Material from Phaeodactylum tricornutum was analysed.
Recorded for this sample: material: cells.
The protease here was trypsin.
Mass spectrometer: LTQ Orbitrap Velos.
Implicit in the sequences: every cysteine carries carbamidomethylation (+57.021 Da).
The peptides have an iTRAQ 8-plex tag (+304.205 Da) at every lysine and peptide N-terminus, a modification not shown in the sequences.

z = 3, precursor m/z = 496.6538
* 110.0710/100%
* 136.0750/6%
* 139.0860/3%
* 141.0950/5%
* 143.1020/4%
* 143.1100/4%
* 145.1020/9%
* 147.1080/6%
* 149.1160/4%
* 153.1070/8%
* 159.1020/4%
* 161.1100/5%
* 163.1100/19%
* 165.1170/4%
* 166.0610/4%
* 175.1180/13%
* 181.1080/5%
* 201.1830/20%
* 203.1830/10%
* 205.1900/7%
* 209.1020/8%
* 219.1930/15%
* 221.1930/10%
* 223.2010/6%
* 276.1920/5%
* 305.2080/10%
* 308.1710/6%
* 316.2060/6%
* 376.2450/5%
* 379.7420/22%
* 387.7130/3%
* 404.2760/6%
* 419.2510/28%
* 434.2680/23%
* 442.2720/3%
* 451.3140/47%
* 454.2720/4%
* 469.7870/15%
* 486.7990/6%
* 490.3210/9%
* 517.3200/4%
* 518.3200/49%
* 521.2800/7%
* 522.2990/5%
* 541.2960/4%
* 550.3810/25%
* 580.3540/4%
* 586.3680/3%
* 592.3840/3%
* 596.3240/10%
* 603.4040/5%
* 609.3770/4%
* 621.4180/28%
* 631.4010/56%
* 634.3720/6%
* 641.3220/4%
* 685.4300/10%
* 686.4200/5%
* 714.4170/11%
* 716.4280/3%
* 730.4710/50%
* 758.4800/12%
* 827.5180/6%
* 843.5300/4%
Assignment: NVLVHAVK - 0.99
Chemical formula: C54[13C]14H118N18[15N]2O16 | Theoretical neutral mass: 1486.9445 Da | Cleavages seen: 7 of 7 | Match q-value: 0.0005 | From protein: Formyl transferase N-terminal domain-containing protein (PTTT1_LOCUS29656, A0A8J9TPY3) | Taxon: Phaeodactylum tricornutum | Neutral mass: 1486.940 Da | Residues the ladder does not order: none
Ions assigned: y1 (451.3140) | y2 (550.3810) | y3 (621.4180) | y4 (758.4800) | y4^2 (379.7420) | b1 (419.2510) | b2 (518.3200) | b3 (631.4010) | b4 (730.4710) | b5^2 (434.2680) | b6^2 (469.7870) | a2 (490.3210) | a3 (603.4040) | int(HA-CO) (181.1080) | int(HA) (209.1020) | int(VHA) (308.1710) | Imm-H (110.0710) | whole tag (305.2080)